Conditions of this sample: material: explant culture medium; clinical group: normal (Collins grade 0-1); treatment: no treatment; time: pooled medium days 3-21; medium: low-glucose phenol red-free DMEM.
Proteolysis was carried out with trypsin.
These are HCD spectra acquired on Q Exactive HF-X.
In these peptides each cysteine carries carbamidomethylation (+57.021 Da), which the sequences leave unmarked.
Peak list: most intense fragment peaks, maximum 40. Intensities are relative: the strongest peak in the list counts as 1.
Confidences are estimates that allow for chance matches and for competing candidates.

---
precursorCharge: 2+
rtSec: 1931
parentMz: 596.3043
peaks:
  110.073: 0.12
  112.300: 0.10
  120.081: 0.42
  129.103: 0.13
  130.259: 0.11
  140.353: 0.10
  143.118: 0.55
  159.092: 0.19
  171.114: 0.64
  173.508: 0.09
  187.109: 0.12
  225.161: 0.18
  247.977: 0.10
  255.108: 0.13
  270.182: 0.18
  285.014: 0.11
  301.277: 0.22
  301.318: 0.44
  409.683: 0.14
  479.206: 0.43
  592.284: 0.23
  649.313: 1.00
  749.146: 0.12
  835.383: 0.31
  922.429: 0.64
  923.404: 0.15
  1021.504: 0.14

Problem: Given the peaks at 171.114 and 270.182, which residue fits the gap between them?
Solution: The interval measures 99.068 and matches valine (V), residue mass 99.068.

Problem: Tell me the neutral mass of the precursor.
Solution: The calculation (m/z − 1.00728) × 2 returns 1190.594 Da.

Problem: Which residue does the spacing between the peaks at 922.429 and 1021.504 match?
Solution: The match is valine (V): gap 99.075, residue mass 99.068.

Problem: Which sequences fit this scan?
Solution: GIVSWGIGCSR
Confidence in the match: firm

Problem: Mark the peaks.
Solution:
- a2, 143.118
- immonium W, 159.092
- b2, 171.114
- internal VS, 187.109
- b3, 270.182
- y7-NH3 2+, 409.683
- y4, 479.206
- y5, 592.284
- y6, 649.313
- y7, 835.383
- y8, 922.429
- y9, 1021.504

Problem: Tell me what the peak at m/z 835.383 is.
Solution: Ion: y7. m/z: 835.383. Corresponds to the last 7 residues (WGIGCSR), charge 1+.

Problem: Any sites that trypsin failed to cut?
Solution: Missed sites: 0.

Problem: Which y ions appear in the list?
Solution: y4, y5, y6, y7, y8 and y9.

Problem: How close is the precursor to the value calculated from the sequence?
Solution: +6.2 ppm, based on a calculated m/z of 596.3006.